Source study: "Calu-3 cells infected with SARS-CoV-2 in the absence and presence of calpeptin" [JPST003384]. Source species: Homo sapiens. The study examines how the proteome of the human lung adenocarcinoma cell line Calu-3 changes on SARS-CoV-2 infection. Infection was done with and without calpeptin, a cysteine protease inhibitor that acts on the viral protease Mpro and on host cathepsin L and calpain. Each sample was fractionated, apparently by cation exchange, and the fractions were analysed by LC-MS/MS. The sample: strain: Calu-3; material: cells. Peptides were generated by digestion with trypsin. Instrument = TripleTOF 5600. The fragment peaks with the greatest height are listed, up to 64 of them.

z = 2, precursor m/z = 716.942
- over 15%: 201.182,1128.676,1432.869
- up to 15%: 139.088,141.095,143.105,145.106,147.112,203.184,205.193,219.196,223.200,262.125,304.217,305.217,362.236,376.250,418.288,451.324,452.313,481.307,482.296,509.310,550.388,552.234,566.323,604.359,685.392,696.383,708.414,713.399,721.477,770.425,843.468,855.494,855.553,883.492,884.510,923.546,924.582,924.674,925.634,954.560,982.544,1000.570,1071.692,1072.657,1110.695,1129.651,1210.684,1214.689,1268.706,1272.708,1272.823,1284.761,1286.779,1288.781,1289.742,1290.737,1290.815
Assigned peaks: whole tag = 305.217, b1 = 362.236, y1 = 451.324, a2 = 481.307, b2 = 509.310, y2 = 550.388, b3 = 566.323, b4 = 713.399, b5 = 770.425, b6 = 883.492, y6 = 924.582
Sequences that fit:
* (+304.21)-GFGFGLVK(+304.21) (confidence 0.99)
Backbone bonds with an ion: 7 of 7 | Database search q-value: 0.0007 | Protein: Non-selective voltage-gated ion channel VDAC2 (VDAC2, P45880) | Location: 32-39 | Taxon: Homo sapiens | Precursor neutral mass: 1431.869 Da